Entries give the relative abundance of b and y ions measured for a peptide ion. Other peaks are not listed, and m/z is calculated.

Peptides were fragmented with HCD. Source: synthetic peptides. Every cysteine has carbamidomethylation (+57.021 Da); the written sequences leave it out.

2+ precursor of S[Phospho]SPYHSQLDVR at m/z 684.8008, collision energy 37
175.119 15 y1
274.187 100 y2
389.214 2 y3
427.728 8 y7++
557.786 5 y9++
601.302 3 y10++
630.357 8 y5
717.389 39 y6
854.448 28 y7
1017.511 28 y8
1114.564 4 y9

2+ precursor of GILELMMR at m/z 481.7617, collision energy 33
171.113 21 b2
175.119 13 y1
284.197 5 b3
306.159 8 y2
437.200 24 y3
550.284 76 y4
679.327 86 y5
792.411 100 y6

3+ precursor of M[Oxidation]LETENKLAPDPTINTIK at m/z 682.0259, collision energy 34
147.113 11 y1
260.197 5 y2
261.127 34 b2
361.245 7 y3
390.169 22 b3
393.740 22 y7++
431.702 1 b7++
475.287 22 y4
488.244 1 b8++
491.217 4 b4
499.779 10 y9++
523.763 1 b9++
535.298 2 y10++
588.372 12 y5
620.260 5 b5
655.888 1 y12++
689.419 10 y6
734.303 4 b6
786.472 100 y7
827.954 3 y15++
862.398 6 b7
892.475 4 y16++
901.499 15 y8
975.482 5 b8
998.552 63 y9
1046.519 7 b9
1069.589 23 y10
1182.673 10 y11
1310.768 1 y12

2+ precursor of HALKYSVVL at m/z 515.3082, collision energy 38
132.102 17 y1
209.103 100 b2
231.170 33 y2
307.176 8 b5++
322.187 36 b3
350.692 17 b6++
354.718 2 y6++
400.227 16 b7++
449.761 2 b8++
450.282 27 b4
613.346 15 b5
700.378 18 b6
708.429 2 y6
799.446 18 b7
898.515 2 b8

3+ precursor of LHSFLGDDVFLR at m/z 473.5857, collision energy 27
175.119 13 y1
218.139 4 y3++
251.150 11 b2
267.674 3 y4++
288.203 16 y2
338.182 5 b3
385.695 1 b7++
435.271 100 y3
443.209 3 b8++
485.251 13 b4
534.340 19 y4
598.335 17 b5
649.367 19 y5
655.356 8 b6
764.394 8 y6
770.383 8 b7
821.415 9 y7
885.410 35 b8
984.479 3 b9

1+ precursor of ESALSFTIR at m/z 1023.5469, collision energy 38
175.119 100 y1
217.082 19 b2
288.119 73 b3
288.203 21 y2
389.251 15 y3
401.203 17 b4
488.235 14 b5
536.319 13 y4
623.351 10 y5
635.304 3 b6
807.472 4 y7
894.504 24 y8

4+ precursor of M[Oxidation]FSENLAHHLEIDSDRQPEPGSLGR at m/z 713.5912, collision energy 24
295.111 29 b2
649.826 14 y12++
705.351 43 y19+++
824.074 14 y22+++
828.403 14 y15++
853.085 100 y23+++
902.107 29 y24+++

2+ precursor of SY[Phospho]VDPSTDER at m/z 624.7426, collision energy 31
175.119 4 y1
304.162 16 y2
331.069 80 b2
352.664 3 y6++
419.188 2 y3
430.137 16 b3
520.236 3 y4
545.164 17 b4
607.268 5 y5
704.321 100 y6
819.348 29 y7
918.416 24 y8

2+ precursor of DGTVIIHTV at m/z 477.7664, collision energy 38
110.071 100 Imm-H
118.086 12 y1
173.056 29 b2
219.134 21 y2
274.103 35 b3
356.193 81 y3
373.172 4 b4
469.277 19 y4
582.361 24 y5
681.429 5 y6

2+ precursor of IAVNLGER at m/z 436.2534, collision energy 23
175.119 2 y1
185.128 64 b2
284.197 9 b3
304.162 1 y2
344.193 19 y6++
361.183 27 y3
379.711 3 y7++
398.240 5 b4
474.267 15 y4
511.324 4 b5
588.310 58 y5
687.378 100 y6
758.416 54 y7

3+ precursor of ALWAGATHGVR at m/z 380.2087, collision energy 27
175.119 11 y1
185.128 23 b2
234.638 13 y4++
274.187 2 y2
285.161 18 y5++
320.680 11 y6++
331.209 33 y3
349.191 62 y7++
371.208 4 b3
384.709 100 y8++
468.268 30 y4
477.749 33 y9++
569.315 30 y5
640.353 11 y6
697.374 91 y7
768.411 54 y8

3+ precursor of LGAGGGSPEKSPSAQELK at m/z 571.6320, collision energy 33
147.113 12 y1
171.113 51 b2
242.150 7 b3
260.197 20 y2
299.171 2 b4
356.193 3 b5
386.714 7 y7++
389.239 5 y3
494.277 3 y9++
517.298 4 y4
558.798 2 y10++
588.335 5 y5
607.325 30 y11++
650.841 7 y12++
675.367 6 y6
679.352 5 y13++
707.862 17 y14++
726.342 2 b9
736.373 55 y15++
771.892 41 y16++
772.420 61 y7
800.402 100 y17++
859.452 28 y8
987.547 10 y9
1116.589 3 y10
1213.642 18 y11
1453.692 2 b16

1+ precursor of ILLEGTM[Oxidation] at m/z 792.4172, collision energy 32
166.053 79 y1
227.175 100 b2
267.101 40 y2
324.122 35 y3
340.259 26 b3
453.165 23 y4
469.302 7 b4
566.249 17 y5

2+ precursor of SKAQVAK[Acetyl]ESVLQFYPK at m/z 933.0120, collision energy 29
147.113 6 y1
216.134 27 b2
244.166 100 y2
287.171 9 b3
407.229 40 y3
415.230 18 b4
514.298 29 b5
535.796 5 b10++
554.297 25 y4
585.336 18 b6
656.367 8 b12++
682.356 10 y5
729.901 6 b13++
755.441 18 b7
795.440 19 y6
884.484 18 b8
889.496 6 y15++
981.540 35 y8
1070.584 10 b10
1110.583 42 y9
1280.688 38 y10
1311.727 9 b12
1351.726 65 y11
1450.794 30 y12
1458.795 16 b13
1578.853 10 y13
1621.858 16 b14
1649.890 8 y14